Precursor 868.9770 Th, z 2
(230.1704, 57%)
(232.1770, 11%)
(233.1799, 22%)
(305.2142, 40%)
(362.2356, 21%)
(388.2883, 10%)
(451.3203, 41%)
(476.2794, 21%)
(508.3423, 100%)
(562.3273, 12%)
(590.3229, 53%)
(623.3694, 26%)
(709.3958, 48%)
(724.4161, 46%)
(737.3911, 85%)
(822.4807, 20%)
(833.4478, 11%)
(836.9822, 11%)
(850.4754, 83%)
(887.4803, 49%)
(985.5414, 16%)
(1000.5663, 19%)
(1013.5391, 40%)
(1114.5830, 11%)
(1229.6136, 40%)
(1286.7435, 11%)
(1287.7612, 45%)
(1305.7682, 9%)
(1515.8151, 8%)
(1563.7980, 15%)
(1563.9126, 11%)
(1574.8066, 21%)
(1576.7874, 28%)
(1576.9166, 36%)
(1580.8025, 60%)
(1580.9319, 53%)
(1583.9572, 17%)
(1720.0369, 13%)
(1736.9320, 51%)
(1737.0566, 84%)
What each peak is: 305.2142 cleaved tag, 362.2356 b1, 451.3203 y1, 476.2794 b2, 508.3423 y2, 562.3273 a3, 590.3229 b3, 623.3694 y3, 709.3958 a4, 724.4161 y4, 737.3911 b4, 822.4807 a5, 833.4478 b5-NH3, 850.4754 b5, 887.4803 y5, 985.5414 a6, 1000.5663 y6, 1013.5391 b6, 1114.5830 b7, 1229.6136 b8
Candidates, best first:
- (+304.21)-GNNFLYTN(+0.98)GK(+304.21) (0.99)
PTMs: a TMTpro tag on the N-terminus, deamidation on N8 and a TMTpro tag on K10
Calculated mass: 1735.9390 Da
Bonds covered: 9 of 9
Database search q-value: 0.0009
Protein match: WD repeat-containing protein 1 (WDR1, O75083)
Taxon: Homo sapiens
Order taken from the database: none

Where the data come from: Origin (species): Homo sapiens. The protease here was trypsin. Instrument: Q Exactive HF-X. Fragments with a clear isotope pattern were recalculated as singly charged ions.